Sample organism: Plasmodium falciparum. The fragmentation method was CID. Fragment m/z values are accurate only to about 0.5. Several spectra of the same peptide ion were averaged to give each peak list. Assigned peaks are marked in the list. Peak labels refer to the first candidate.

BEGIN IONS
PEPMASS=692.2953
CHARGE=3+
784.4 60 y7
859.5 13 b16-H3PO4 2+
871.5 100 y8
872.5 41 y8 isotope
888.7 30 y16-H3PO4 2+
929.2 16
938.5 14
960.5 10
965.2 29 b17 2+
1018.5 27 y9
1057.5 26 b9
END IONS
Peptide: SNS(+79.97)EKSSQEFSDASNHIK (prob. 30%); or SNSEKS(+79.97)SQEFSDASNHIK (prob. 20%); or SNSEKSS(+79.97)QEFSDASNHIK (prob. 20%); or S(+79.97)NSEKSSQEFSDASNHIK (prob. 10%); or something unlisted (prob. 20%)